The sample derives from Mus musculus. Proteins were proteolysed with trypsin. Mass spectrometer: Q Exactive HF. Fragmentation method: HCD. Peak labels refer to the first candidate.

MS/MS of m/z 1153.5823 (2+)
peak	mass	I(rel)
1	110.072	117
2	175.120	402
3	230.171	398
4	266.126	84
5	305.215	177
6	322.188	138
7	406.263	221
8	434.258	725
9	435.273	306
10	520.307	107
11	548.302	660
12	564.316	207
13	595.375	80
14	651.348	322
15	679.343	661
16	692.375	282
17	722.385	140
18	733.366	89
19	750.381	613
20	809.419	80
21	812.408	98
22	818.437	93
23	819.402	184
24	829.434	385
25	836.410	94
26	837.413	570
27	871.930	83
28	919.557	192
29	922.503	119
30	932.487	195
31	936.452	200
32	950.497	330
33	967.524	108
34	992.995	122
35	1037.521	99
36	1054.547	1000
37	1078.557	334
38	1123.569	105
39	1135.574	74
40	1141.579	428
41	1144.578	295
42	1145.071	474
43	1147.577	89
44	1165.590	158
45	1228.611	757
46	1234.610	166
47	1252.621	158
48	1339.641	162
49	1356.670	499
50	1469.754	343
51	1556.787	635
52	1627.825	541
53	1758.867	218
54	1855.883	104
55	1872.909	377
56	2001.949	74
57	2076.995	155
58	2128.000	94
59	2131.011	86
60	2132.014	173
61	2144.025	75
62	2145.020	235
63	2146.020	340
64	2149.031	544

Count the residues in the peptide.
The peptide has 17 residues.

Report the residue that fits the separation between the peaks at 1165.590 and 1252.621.
The two peaks differ by 87.031; this matches serine (S), residue mass 87.032.

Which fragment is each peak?
y_1 +R (175.120) | y_2 +F (322.188) | y_3 +L (435.273) | y_4 +E (564.316) | y_5 +Q (692.375) | y_6 +H (829.434) | y_8 +PQ (1054.547) | y_9 +S (1141.579) | y_10 +S (1228.611) | y_11 +Q (1356.670) | y_12 +L (1469.754) | y_13 +S (1556.787) | y_14 +A (1627.825) | y_15 +M (1758.867) | y_16 +N (1872.909) | b_1 +[TMTpro]-E (434.258) | b_2 +N (548.302) | b_3 +M (679.343) | b_4 +A (750.381) | b_5 +S (837.413) | b_6 +L (950.497) | b_7 +Q (1078.557) | b_8 +S (1165.590) | b_9 +S (1252.621) | b_13^2+ (871.930) | b_14^2+ +E (936.452) | b_15^2+ +L (992.995) | y_6-NH3 (812.408) | y_8-NH3 (1037.521) | y_9-H2O (1123.569) | y_11-NH3 (1339.641) | y_16-NH3 (1855.883) | b_5-H2O (819.402) | b_6-H2O (932.487) | b_8-H2O (1147.577) | b_9-H2O (1234.610) | a_1 (406.263) | a_2 (520.307) | a_3 (651.348) | a_4 (722.385) | a_5 (809.419) | a_6 (922.503) | prec-H2O^2+ (1144.578) | prec-NH3^2+ (1145.071) | int QH (266.126) | int PQHQEL (733.366) | imm. H (110.072) | cleaved tag (305.215)

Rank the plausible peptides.
[TMTpro]-ENMASLQSSPQHQELFR 0.99

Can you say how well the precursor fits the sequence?
Computed m/z 1153.5796, giving +2.4 ppm error.

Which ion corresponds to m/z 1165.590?
m/z: 1165.590 | Ion: b_8 | Description: the first 8 residues (ENMASLQS), charge 1+

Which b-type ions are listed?
b1, b2, b3, b4, b5, b6, b7, b8, b9, b13, b14 and b15.

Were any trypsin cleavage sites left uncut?
Missed sites: 0.